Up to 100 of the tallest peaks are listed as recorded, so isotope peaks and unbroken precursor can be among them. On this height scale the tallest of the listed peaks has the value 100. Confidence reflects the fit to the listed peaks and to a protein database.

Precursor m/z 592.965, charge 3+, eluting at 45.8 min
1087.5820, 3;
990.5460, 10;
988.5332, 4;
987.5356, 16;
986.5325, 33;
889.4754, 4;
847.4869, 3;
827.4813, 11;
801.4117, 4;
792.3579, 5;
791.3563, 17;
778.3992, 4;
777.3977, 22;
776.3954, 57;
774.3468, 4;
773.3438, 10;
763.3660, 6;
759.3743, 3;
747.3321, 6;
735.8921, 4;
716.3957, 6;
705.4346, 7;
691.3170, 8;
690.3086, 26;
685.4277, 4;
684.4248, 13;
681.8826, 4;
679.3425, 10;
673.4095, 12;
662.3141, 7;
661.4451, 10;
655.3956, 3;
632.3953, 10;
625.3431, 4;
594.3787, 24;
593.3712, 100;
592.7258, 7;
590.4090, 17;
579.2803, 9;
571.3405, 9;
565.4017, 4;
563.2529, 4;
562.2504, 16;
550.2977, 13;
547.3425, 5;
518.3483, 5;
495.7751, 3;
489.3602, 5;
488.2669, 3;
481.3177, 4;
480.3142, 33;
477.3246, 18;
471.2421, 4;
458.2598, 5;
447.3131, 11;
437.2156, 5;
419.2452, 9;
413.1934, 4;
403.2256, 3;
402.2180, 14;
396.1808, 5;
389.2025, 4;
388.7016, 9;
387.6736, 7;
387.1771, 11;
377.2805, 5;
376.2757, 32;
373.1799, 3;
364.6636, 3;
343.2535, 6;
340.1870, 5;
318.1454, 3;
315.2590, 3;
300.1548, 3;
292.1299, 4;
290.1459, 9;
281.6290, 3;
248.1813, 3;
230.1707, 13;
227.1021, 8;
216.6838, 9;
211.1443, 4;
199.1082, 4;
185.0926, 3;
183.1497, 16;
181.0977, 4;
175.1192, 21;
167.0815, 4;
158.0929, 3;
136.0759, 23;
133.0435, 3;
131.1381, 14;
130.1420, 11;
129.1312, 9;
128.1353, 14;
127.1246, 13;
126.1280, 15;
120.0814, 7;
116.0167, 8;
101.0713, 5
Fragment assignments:
y_1 +R 175.1192
y_2 +D 290.1459
y_3 +F 437.2156
y_4 +L 550.2977
y_5 +E 679.3425
y_6 +P 776.3954
y_6++ 388.7016
y_7 +L 889.4754
y_8 +P 986.5325
y_9 +T 1087.5820
b_2 +(+229.16)-GD 402.2180
b_3 +C(+57.02) 562.2504
b_4 +Q 690.3086
b_5 +T 791.3563
y_1-NH3 158.0929
y_5-NH3 662.3141
y_6-NH3 759.3743
b_5-H2O 773.3438
a_5 763.3660
internal LPE 340.1870
imm Q 101.0713
imm F 120.0814
imm C(cam) 133.0435
cleaved tag 230.1707
reporter ion 126.1280
reporter ion 127.1246
reporter ion 128.1353
reporter ion 129.1312
reporter ion 130.1420
reporter ion 131.1381
y_6++ isotope 389.2025
b_3 isotope 563.2529
b_4 isotope 691.3170
b_5-H2O isotope 774.3468
y_6 isotope 777.3977
y_6 2nd isotope 778.3992
b_5 isotope 792.3579
y_8 isotope 987.5356
y_8 2nd isotope 988.5332
Assignment: (+229.16)-GDC(+57.02)QTPLPELFDR [99%]
Modified residues: a TMT 6/10/11-plex tag on the N-terminus and carbamidomethylation on C3
Intensity explained: 44%
Bonds covered: 11 of 12
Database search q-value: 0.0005
Protein: Prolactin (Prl, P01237)
Organism: Rattus norvegicus
Precursor neutral mass: 1775.873 Da
Peptide ends: one end was not made by the enzyme

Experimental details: The material is from Rattus norvegicus. Experimental condition: material: adenohypophysis; multiplexed conditions: negative control and GnRH (gonadorelin) treated. The enzyme used for digestion was trypsin. Instrument used: Q Exactive HF. Fragmentation used: HCD.